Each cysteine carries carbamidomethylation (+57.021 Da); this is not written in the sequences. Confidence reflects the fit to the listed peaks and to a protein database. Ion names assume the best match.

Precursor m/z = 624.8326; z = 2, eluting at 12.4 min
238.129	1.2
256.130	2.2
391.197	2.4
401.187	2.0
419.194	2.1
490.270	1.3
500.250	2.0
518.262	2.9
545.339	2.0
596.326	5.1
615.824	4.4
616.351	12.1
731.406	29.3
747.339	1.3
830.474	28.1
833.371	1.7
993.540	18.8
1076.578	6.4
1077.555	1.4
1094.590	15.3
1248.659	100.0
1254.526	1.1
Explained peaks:
m/z 545.339: y_4
m/z 731.406: y_6
m/z 830.474: y_7
m/z 993.540: y_8
m/z 1094.590: y_9
m/z 596.326: y_10^2
m/z 256.130: b_3
m/z 419.194: b_4
m/z 518.262: b_5
m/z 833.371: b_8
m/z 1076.578: y_9-H2O
m/z 1077.555: y_9-NH3
m/z 401.187: b_4-H2O
m/z 500.250: b_5-H2O
m/z 391.197: a_4
m/z 490.270: a_5
m/z 615.824: precursor-H2O^2
m/z 1248.659: precursor
Hits:
  GPTYVDAEIKR [near certain, 99%]
Mods: none
Molecular formula: C55H89N15O18
Theoretical neutral mass: 1247.6510 Da
Mass error: -0.3 ppm
Bonds covered: 7 of 10
Neutral mass: 1247.651 Da
Stretches of unproven order: D6-A7, I9-R11

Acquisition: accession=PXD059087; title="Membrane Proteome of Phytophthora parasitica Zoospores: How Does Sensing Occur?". Sample from Phytophthora nicotianae. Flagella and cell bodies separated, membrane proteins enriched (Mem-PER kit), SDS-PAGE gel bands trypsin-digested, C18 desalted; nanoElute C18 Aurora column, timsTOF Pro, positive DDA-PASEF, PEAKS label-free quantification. Recorded for this sample: material: zoospore flagella membrane fraction; time: zoospore stage; medium: V8 liquid medium, then 2% water agar for 7 days, zoospores released in water; extract: membrane-enriched (Mem-PER), SDS-PAGE gel band in-gel tryptic digest. Proteins were cut into peptides with trypsin. The instrument used was timsTOF Pro.